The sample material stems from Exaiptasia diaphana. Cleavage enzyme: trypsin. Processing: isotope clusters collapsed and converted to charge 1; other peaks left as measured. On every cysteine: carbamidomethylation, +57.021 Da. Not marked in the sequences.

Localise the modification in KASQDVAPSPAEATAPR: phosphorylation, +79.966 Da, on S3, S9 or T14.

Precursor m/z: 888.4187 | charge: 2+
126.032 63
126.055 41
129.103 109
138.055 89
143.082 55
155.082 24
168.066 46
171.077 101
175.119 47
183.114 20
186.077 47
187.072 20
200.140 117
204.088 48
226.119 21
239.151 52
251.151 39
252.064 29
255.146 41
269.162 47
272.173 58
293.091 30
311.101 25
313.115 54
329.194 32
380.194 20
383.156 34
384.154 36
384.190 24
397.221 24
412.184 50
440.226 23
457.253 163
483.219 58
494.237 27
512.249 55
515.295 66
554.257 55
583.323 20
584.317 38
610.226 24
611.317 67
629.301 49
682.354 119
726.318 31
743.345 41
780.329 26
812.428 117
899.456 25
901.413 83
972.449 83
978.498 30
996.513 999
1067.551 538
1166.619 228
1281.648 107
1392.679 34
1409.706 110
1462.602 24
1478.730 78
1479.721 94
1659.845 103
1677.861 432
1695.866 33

When tested against y10 at 996.513, y11 at 1067.551 and y12 at 1166.619, the placement at S3 holds and the placement at S9 does not. Fits S3, not T14: y10 at 996.513, y11 at 1067.551 and y12 at 1166.619. It is on S3, making the peptide KAS[Phospho]QDVAPSPAEATAPR.

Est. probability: 0.99
Matched peaks:
- 175.119: y1
- 272.173: y2
- 515.295: y5
- 812.428: y8
- 899.456: y9
- 996.513: y10
- 1067.551: y11
- 1166.619: y12
- 1281.648: y13
- 1409.706: y14
- 200.140: b2
- 610.226: b5
- 780.329: b7
- 255.146: y2-NH3
- 978.498: y10-H2O
- 1392.679: y14-NH3
- 1478.730: y15-H3PO4
- 183.114: b2-NH3
- 269.162: b3-H3PO4
- 397.221: b4-H3PO4
- 512.249: b5-H3PO4
- 611.317: b6-H3PO4
- 682.354: b7-H3PO4